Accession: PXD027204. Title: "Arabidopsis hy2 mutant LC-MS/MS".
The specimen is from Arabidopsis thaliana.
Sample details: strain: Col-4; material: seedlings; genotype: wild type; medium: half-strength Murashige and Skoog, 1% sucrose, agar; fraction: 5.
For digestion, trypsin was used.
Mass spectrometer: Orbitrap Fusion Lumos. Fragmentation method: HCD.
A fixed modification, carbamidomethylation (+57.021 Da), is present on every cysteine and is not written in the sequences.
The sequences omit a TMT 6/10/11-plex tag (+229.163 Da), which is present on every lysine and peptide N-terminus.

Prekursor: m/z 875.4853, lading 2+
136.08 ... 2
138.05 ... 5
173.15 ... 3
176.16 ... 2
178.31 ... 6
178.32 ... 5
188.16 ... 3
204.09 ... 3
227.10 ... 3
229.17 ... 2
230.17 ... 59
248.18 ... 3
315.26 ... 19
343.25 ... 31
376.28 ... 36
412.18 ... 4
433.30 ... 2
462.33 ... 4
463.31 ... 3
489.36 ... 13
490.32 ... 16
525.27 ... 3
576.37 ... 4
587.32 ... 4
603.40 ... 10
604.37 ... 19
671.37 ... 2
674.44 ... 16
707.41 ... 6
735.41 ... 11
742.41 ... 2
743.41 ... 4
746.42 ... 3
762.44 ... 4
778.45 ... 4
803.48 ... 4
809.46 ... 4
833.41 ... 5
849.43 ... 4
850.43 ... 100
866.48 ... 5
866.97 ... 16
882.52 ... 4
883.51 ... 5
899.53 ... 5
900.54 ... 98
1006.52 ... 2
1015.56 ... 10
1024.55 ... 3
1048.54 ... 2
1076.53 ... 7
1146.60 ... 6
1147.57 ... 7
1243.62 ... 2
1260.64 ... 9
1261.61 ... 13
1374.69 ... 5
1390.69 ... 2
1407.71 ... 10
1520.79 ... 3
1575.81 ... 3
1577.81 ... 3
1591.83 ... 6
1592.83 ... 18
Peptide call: LFNMDPEANIK - 0.99
Mods: only the fixed ones | Matched intensity: 83% | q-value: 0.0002 | Source protein: Trifunctional UDP-glucose 4,6-dehydratase/UDP-4-keto-6-deoxy-D-glucose 3,5-epimerase/UDP-4-keto-L-rhamnose-reductase RHM1 (RHM1, Q9SYM5) | Position in protein: 268-278 | Neutral mass: 1748.956 Da | Residues the ladder does not order: none
Ions assigned: 376.28: y1, 489.36: y2, 603.40: y3, 674.44: y4, 803.48: y5, 900.54: y6, 1015.56: y7, 1146.60: y8, 1260.64: y9, 1407.71: y10, 343.25: b1, 490.32: b2, 604.37: b3, 735.41: b4, 850.43: b5, 1076.53: b7, 1147.57: b8, 1261.61: b9, 1374.69: b10, 882.52: y6-H2O, 883.51: y6-NH3, 1390.69: y10-NH3, 833.41: b5-NH3, 315.26: a1, 462.33: a2, 576.37: a3, 707.41: a4, 1048.54: a7, 866.48: p-H2O²⁺, 866.97: p-NH3²⁺, 227.10: int(PE), 412.18: int(PEAN), 525.27: int(PEANI), 230.17: whole tag